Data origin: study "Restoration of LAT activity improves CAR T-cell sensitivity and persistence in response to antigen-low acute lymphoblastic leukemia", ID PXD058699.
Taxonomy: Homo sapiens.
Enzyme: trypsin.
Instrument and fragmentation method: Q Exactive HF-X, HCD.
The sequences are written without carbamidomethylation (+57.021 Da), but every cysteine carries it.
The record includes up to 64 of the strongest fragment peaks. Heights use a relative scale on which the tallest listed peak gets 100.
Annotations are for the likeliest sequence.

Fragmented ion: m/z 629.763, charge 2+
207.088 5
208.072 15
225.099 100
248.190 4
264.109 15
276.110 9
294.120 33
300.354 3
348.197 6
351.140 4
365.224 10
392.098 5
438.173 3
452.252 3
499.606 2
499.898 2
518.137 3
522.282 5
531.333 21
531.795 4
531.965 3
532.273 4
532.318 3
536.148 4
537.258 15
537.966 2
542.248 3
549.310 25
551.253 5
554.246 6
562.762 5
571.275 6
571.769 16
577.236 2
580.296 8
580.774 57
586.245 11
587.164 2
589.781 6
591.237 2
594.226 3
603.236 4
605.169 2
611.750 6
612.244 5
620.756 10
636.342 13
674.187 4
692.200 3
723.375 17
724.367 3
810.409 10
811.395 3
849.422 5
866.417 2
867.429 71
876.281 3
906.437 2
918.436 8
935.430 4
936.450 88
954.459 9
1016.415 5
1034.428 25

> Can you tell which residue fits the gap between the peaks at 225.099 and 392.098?
They sit 166.999 apart, and that matches serine (S) with phosphorylation (residue mass 166.998).

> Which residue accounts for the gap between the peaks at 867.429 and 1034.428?
The observed gap, 166.999, agrees with the residue mass of serine (S) with phosphorylation, 166.998.

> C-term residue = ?
That is arginine (R).

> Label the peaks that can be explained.
y3 = 365.224, y4 = 452.252, y5 = 549.310, y6 = 636.342, y7 = 723.375, y8 = 810.409, y9 = 867.429, y10 = 1034.428, y11^2 = 586.245, b2 = 225.099, b3 = 392.098, b5 = 536.148, y3-NH3 = 348.197, y9-H2O = 849.422, y10-H3PO4 = 936.450, y10-H2O = 1016.415, y11-H3PO4^2 = 537.258, y11-H2O^2 = 577.236, b2-H2O = 207.088, b3-H3PO4 = 294.120, b4-H3PO4 = 351.140, b5-H3PO4 = 438.173, b5-H2O = 518.137, b6-H2O = 605.169, b7-H3PO4 = 612.244, b7-H2O = 692.200, precursor-H3PO4^2 = 580.774, precursor-H2O^2 = 620.756

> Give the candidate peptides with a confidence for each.
* SHS(+79.97)GSSSPSPSR(+6.02), 99%

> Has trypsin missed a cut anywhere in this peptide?
No, none.

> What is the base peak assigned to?
Ion b2 is the peak at m/z 225.099: the first 2 residues (SH), charge 1+.

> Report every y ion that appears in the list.
y3, y4, y5, y6, y7, y8, y9, y10 and y11.

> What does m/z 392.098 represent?
The identity of the m/z 392.098 peak is b3: the first 3 residues (SHS), charge 1+.